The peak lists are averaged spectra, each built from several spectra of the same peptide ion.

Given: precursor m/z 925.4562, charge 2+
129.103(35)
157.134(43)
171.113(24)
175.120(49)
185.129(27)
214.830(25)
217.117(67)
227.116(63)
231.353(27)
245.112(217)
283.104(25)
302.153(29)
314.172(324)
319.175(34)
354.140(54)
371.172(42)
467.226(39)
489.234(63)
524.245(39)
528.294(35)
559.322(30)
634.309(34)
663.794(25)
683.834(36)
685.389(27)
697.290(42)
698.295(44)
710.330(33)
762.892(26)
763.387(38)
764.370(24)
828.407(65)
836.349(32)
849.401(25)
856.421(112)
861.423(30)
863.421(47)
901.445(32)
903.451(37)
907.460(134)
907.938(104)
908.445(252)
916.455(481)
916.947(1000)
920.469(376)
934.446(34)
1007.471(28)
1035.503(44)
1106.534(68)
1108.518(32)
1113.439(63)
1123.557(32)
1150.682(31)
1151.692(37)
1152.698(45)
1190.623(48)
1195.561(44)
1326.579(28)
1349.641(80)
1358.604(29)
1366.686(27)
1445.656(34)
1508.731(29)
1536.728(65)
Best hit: QGNALGWATAGGSGFRGSR (fairly confident, 90%)
Elemental formula: C78H120N28O25; Calculated mass: 1848.8979 Da; Source protein: Small ribosomal subunit protein uS11 (rpsK, P0A7R9)
Annotation: 916.95 -> precursor-NH3^2; 916.46 -> precursor-H2O^2; 1349.64 -> y14-NH3; 1106.53 -> y12-NH3; 354.14 -> b4-NH3; 175.12 -> y1; 863.42 -> y9-NH3; 1035.50 -> y11-NH3; 157.13 -> int(AL-CO); 371.17 -> b4; 467.23 -> b5-NH3; 524.25 -> b6-NH3; 683.83 -> y14^2; 319.18 -> y3; 934.45 -> y10-NH3; 710.33 -> b7-NH3; 1123.56 -> y12; 861.42 -> y18^2; 1358.60 -> b15-NH3; 302.15 -> y3-NH3; 185.13 -> int(AL); 1366.69 -> y14; 283.10 -> b3-NH3; 171.11 -> int(LG)

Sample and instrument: The origin of the sample is Escherichia coli. Acquired with HCD fragmentation.